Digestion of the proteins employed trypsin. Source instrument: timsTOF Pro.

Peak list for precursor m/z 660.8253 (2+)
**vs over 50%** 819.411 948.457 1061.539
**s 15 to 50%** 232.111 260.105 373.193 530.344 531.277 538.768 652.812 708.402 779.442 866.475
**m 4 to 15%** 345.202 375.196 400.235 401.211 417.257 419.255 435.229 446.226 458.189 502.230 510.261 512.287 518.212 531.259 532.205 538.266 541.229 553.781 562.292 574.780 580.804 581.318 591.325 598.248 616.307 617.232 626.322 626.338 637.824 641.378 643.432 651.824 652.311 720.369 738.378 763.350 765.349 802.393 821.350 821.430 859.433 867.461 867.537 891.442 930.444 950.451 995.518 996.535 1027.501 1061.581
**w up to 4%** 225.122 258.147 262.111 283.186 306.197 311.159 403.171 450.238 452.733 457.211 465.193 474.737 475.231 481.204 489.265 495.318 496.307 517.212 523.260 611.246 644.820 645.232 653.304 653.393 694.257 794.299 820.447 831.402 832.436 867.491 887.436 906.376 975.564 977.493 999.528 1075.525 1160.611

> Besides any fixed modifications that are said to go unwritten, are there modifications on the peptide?
Reportable modification: yes; carbamidomethylation on C1 and carbamidomethylation on C5.

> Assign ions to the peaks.
m/z 417.257: y3 +NKR
m/z 530.344: y4 +L
m/z 819.411: y6 +C(+57.02)E
m/z 948.457: y7 +E
m/z 474.737: y7++
m/z 1061.539: y8 +L
m/z 531.277: y8++
m/z 1160.611: y9 +V
m/z 580.804: y9++
m/z 260.105: b2 +C(+57.02)V
m/z 373.193: b3 +L
m/z 502.230: b4 +E
m/z 400.235: y3-NH3
m/z 641.378: y5-H2O
m/z 802.393: y6-NH3
m/z 401.211: y6-H2O++
m/z 930.444: y7-H2O
m/z 232.111: a2
m/z 345.202: a3
m/z 651.824: p-H2O++
m/z 652.311: p-NH3++
m/z 532.205: internal LEC(+57.02)E
m/z 652.812: p-NH3++ iso1

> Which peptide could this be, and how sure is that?
#1 C(+57.02)VLEC(+57.02)ELNKR 0.99

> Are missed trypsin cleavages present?
No cut occurred after K9, so the count is 1.